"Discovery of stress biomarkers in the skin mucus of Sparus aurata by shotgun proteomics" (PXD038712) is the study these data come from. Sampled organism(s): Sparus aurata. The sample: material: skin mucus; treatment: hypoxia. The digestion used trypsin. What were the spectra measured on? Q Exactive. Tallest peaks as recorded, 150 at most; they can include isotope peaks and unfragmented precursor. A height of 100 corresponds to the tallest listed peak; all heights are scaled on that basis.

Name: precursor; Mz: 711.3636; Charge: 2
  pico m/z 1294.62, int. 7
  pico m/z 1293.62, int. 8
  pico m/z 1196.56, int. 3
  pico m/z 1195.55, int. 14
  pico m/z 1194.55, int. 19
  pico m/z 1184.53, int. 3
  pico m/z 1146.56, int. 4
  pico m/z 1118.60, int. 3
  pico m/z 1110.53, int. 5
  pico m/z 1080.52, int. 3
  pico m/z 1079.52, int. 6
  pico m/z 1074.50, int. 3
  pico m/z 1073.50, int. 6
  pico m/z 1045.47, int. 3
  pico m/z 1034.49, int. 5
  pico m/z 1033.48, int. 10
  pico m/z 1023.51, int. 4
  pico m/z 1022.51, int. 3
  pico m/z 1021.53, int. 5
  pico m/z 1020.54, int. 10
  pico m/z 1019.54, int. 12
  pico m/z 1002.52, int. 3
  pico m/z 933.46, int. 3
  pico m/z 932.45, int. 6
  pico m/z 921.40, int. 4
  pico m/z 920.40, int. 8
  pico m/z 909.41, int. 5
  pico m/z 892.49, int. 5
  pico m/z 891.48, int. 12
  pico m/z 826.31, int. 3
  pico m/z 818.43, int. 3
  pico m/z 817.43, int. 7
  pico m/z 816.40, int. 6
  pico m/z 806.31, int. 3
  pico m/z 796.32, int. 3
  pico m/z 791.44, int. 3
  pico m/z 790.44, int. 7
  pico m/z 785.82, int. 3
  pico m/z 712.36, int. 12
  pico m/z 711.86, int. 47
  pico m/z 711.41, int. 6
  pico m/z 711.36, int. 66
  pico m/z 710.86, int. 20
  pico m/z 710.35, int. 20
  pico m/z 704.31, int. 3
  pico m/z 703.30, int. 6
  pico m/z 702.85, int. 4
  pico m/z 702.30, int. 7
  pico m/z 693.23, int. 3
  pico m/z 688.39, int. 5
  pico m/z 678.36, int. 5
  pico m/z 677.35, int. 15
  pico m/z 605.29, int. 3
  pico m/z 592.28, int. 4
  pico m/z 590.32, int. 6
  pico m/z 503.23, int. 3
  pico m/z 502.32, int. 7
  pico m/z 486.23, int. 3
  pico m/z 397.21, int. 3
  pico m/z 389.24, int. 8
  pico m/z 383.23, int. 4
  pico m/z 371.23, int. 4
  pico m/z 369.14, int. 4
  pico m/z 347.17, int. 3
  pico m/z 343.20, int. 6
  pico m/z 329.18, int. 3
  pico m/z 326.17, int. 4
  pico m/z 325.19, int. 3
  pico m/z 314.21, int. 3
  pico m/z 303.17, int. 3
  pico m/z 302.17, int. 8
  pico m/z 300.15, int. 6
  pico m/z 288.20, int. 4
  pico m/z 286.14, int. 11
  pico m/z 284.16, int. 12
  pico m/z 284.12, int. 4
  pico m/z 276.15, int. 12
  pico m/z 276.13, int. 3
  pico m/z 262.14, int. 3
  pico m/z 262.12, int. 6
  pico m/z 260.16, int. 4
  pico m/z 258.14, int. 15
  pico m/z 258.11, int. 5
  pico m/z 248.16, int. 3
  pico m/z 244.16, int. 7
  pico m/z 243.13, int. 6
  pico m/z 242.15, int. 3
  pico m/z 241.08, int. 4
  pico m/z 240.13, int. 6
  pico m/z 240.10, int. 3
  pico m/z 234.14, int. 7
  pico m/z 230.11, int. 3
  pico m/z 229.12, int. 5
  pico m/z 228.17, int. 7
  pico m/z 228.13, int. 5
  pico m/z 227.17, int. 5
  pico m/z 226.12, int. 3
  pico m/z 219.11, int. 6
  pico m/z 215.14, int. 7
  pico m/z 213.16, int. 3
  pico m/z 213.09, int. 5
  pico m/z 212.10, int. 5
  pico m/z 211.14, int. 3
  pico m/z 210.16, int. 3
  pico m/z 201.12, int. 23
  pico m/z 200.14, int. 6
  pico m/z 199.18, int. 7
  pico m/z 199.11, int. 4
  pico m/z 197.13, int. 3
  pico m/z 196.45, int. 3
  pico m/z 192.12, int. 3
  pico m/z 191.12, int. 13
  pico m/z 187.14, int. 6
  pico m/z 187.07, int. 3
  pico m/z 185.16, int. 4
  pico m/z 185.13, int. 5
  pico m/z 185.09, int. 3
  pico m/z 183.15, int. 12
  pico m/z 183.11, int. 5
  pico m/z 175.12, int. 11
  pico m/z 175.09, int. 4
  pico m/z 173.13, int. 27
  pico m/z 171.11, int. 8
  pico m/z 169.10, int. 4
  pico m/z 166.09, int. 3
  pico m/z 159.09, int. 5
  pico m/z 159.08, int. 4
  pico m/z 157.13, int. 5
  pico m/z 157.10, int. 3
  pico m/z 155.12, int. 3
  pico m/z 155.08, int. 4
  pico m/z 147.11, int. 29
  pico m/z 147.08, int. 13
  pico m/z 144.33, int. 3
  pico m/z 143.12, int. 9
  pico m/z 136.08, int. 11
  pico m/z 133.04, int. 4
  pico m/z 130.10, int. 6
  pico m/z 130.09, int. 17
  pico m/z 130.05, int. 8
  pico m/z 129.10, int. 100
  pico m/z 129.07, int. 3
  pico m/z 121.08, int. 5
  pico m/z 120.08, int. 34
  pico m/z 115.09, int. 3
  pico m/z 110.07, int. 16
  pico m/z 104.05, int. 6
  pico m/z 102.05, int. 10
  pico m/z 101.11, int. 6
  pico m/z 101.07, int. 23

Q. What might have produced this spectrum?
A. KVDFDEGELLEK
Estimated confidence: firm

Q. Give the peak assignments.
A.
m/z 101.11: a1
m/z 102.05: E immonium
m/z 120.08: F immonium
m/z 121.08: F immonium 13C
m/z 129.10: y1-H2O
m/z 130.09: y1-NH3
m/z 130.10: y1-H2O 13C
m/z 147.11: y1
m/z 210.16: b2-H2O
m/z 211.14: b2-NH3
m/z 228.17: b2
m/z 258.14: y2-H2O
m/z 276.15: y2
m/z 300.15: internal-GEL
m/z 325.19: b3-H2O
m/z 326.17: b3-NH3
m/z 343.20: b3
m/z 371.23: y3-H2O
m/z 389.24: y3
m/z 502.32: y4
m/z 605.29: b5
m/z 688.39: y6
m/z 702.85: p-NH3++
m/z 711.36: p++
m/z 711.86: p++ 13C
m/z 712.36: p++ 13C2
m/z 817.43: y7
m/z 818.43: y7 13C
m/z 920.40: b8
m/z 921.40: b8 13C
m/z 932.45: y8
m/z 933.46: y8 13C
m/z 1033.48: b9
m/z 1079.52: y9
m/z 1080.52: y9 13C
m/z 1146.56: b10
m/z 1194.55: y10
m/z 1195.55: y10 13C
m/z 1196.56: y10 13C2
m/z 1293.62: y11
m/z 1294.62: y11 13C

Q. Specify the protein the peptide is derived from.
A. Eukaryotic translation initiation factor 2 subunit 2 (EIF2S2, A0A671VTR2), residues 154 to 165.

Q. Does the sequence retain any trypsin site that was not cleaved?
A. Missed cleavage count: 1; located after K1.

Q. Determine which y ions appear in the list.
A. y1, y2, y3, y4, y6, y7, y8, y9, y10 and y11.

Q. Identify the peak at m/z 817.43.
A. That's y7 at m/z 817.43, in other words the last 7 residues (EGELLEK), charge 1+.